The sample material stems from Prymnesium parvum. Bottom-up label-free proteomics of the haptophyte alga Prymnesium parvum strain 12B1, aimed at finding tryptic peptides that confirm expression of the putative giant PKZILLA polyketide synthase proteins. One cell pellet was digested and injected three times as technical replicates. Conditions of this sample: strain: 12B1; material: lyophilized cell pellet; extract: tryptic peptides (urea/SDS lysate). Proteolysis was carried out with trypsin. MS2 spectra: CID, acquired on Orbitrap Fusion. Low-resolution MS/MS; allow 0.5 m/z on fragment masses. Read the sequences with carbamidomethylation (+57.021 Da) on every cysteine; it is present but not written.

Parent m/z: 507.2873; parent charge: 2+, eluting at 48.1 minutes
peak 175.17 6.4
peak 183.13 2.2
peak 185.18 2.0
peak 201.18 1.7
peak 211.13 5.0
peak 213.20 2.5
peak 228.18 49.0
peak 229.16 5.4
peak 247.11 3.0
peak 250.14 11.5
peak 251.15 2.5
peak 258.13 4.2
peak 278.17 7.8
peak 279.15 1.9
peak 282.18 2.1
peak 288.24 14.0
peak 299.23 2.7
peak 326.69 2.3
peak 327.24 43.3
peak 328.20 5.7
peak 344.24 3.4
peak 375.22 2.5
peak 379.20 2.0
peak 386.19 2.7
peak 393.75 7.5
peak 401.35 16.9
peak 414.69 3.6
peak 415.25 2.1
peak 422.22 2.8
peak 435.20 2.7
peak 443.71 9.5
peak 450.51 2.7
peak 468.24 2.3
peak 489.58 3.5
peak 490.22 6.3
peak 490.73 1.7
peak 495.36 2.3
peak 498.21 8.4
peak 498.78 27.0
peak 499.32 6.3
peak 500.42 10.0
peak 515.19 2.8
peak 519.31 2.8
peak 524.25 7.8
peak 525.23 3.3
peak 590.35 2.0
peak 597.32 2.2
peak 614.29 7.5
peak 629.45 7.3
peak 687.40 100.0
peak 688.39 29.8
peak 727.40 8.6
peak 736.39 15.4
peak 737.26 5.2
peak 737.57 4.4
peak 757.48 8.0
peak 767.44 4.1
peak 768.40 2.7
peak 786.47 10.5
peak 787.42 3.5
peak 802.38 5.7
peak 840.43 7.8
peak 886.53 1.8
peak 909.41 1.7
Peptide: LNVPAGSSIR 99%
Mods: none
Molecular formula: C43H76N14O14
Precursor mass error: -6.4 ppm
Matched intensity: 54%
Cleavages seen: 7 of 9
Taxon: Prymnesium parvum
Measured neutral mass: 1012.560 Da
Residues whose order the peaks leave open: L1-N2, G6-S7
Peaks accounted for: 175.17 (y1), 211.13 (b2-NH3), 228.18 (b2), 288.24 (y2), 299.23 (a3), 327.24 (b3), 344.24 (y7 2+), 375.22 (y3), 393.75 (y8 2+), 495.36 (b5), 498.21 (p-H2O 2+), 519.31 (y5), 590.35 (y6), 687.40 (y7), 688.39 (y7 isotope), 786.47 (y8), 787.42 (y8 isotope)